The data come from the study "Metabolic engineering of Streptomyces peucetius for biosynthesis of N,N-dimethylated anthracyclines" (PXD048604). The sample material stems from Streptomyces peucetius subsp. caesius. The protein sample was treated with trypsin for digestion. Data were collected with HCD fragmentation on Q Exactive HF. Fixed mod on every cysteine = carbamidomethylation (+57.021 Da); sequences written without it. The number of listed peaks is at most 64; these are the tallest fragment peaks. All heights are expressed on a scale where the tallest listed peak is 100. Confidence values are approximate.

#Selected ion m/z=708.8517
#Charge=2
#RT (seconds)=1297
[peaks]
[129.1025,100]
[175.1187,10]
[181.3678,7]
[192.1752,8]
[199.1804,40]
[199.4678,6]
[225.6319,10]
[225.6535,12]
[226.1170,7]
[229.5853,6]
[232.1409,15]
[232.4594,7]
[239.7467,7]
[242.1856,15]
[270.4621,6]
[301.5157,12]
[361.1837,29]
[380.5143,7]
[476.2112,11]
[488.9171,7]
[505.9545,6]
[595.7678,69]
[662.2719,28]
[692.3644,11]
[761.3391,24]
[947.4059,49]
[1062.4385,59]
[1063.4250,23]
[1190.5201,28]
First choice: LIKDGEVGEDEGR [99%]
PTMs: none | Formula: C58H97N17O24 | Mass error: -0.3 ppm | Matched intensity: 61% | Cleavages seen: 9 of 12 | Taxon: Streptomyces peucetius | Order not fixed by the main ion series: G5-E6, G8-E9
Peak identities: 175.1187 y1 | 199.1804 a2 | 232.1409 y2 | 242.1856 IK internal | 361.1837 y3 | 476.2112 y4 | 595.7678 y11++ | 662.2719 y6 | 761.3391 y7 | 947.4059 y9 | 1062.4385 y10 | 1190.5201 y11